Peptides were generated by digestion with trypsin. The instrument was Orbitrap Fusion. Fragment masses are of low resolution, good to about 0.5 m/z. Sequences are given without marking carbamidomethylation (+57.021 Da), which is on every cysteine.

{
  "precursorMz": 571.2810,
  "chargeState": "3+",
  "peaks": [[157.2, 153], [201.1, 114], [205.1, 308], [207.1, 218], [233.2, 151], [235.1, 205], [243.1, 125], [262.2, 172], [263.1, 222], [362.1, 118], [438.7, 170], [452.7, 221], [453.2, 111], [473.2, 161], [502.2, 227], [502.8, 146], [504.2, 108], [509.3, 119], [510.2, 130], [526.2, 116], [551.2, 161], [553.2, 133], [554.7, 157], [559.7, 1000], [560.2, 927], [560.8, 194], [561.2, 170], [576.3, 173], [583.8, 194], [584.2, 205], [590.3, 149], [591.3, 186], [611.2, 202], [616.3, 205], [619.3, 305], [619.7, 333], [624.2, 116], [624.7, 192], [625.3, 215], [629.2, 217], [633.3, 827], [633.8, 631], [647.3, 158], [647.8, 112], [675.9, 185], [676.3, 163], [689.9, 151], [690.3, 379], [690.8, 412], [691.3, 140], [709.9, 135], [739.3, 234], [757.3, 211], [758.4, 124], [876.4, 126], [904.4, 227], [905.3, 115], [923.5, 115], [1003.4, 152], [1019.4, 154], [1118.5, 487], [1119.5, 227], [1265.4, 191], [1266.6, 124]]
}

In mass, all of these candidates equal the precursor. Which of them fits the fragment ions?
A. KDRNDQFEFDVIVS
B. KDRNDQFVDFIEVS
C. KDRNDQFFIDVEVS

Choose B, KDRNDQFVDFIEVS.

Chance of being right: 0.99
Peaks accounted for:
205.1: y2
452.7: b7^2
502.2: b8^2
559.7: b9^2
576.3: y5-18
611.2: b5-18
629.2: b5
633.3: b10^2
690.3: b11^2
739.3: b6-18
757.3: b6
758.4: b6 M+1
904.4: b7
905.3: b7 M+1
1003.4: b8
1118.5: b9
1119.5: b9 M+1